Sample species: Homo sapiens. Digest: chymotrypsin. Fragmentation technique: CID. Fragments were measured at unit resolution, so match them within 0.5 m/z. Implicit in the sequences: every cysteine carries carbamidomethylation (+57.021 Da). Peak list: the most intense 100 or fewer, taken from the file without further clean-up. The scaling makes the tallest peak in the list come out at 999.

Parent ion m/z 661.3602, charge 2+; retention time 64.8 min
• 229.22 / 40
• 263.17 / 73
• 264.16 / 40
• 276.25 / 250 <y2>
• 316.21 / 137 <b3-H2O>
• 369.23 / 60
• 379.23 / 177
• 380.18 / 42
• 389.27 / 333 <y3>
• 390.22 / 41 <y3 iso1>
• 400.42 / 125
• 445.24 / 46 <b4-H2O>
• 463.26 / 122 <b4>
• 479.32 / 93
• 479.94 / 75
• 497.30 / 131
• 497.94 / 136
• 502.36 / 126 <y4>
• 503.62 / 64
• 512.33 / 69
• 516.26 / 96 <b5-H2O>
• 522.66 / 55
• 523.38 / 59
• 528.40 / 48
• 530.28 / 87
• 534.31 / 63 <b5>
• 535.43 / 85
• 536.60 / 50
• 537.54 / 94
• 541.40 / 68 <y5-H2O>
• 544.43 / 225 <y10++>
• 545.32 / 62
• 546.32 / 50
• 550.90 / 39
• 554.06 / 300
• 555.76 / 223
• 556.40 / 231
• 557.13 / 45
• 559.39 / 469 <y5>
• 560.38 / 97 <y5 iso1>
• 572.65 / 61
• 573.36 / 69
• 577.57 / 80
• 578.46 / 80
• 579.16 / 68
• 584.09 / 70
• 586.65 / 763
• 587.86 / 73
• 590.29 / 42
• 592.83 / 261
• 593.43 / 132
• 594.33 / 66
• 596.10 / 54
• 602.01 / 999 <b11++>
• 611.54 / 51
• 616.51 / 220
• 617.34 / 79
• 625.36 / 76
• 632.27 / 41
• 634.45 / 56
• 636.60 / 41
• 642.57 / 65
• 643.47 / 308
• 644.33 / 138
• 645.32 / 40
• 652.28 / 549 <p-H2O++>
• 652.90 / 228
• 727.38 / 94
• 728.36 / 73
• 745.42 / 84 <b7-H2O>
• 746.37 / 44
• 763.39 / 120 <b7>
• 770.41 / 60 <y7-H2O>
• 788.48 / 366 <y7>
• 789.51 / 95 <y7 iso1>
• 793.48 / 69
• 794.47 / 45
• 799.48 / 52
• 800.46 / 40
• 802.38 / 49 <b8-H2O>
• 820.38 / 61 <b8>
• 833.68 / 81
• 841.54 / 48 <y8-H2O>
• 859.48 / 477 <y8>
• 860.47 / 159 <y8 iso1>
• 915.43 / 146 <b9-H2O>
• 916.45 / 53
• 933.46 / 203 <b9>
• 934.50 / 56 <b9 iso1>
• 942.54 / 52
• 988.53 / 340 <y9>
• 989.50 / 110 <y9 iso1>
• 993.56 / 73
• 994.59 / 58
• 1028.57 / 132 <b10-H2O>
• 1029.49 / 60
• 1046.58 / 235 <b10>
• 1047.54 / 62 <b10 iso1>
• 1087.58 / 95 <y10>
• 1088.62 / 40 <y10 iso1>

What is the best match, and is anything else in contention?
FSVEAQTGIIRT - secure, 99%

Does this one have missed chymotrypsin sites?
Number missed: 1, directly after F1.